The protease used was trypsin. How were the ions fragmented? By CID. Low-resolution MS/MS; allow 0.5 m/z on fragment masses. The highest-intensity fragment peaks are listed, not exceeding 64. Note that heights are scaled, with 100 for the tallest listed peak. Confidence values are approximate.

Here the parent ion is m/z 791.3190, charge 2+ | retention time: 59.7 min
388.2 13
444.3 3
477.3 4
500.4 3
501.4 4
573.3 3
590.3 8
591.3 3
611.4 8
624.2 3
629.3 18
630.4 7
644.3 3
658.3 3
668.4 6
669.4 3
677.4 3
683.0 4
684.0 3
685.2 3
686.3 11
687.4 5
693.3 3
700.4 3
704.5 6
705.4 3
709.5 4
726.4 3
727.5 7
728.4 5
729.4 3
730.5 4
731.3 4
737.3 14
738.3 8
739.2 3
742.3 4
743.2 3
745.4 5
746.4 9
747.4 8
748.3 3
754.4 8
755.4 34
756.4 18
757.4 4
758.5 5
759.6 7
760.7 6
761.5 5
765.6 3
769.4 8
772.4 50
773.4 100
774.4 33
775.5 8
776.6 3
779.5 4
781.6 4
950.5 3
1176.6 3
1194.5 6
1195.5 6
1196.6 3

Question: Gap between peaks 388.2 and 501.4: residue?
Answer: The distance between the peaks is 113.2, which fits the residue mass of leucine or isoleucine (L/I), 113.1.

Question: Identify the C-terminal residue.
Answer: Lysine, K.

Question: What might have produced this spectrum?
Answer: C[+71.0371]PDGSTC[+57.0215]C[+57.0215]ELPSGK
Confidence: good, 90%

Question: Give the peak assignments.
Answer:
- 388.2: y4
- 444.3: b4
- 501.4: y5
- 773.4: y7-NH3
- 774.4: y7-NH3 isotope
- 950.5: y8
- 1194.5: b10

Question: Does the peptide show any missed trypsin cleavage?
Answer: It has none.

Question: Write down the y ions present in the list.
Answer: y4, y5 and y8.